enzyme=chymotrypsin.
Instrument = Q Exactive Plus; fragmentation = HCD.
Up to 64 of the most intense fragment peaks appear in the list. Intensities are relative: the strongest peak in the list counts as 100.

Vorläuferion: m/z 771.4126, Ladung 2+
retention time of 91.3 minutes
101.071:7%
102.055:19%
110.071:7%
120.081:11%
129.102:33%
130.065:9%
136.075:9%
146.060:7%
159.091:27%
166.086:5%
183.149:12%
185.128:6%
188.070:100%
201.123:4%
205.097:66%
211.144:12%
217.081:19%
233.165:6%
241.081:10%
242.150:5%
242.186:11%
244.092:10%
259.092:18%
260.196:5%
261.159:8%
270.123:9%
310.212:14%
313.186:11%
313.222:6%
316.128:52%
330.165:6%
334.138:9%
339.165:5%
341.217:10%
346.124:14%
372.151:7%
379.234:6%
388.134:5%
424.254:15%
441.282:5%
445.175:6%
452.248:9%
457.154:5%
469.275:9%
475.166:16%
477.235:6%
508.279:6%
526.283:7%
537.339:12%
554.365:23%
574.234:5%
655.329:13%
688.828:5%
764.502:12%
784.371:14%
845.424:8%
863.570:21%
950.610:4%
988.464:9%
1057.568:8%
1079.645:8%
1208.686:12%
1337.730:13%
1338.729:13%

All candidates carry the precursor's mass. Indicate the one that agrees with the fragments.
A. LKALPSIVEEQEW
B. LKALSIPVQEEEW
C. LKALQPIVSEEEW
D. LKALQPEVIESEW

It is C, LKALQPIVSEEEW.

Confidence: almost certain, 98%
Annotation: 205.097 [y1], 334.138 [y2], 988.464 [y8], 242.186 [b2], 313.222 [b3], 554.365 [b5], 764.502 [b7], 863.570 [b8], 950.610 [b9], 1079.645 [b10], 1208.686 [b11], 1337.730 [b12], 316.128 [y2-H2O], 445.175 [y3-H2O], 537.339 [b5-NH3], 310.212 [internal-PIV], 313.186 [internal-ALQ], 346.124 [internal-SEE], 388.134 [internal-EEE], 441.282 [internal-KALQ], 475.166 [internal-SEEE], 526.283 [internal-PIVSE], 655.329 [internal-PIVSEE], 101.071 [Q immonium], 102.055 [E immonium], 159.091 [W immonium], 1338.729 [b12 iso1]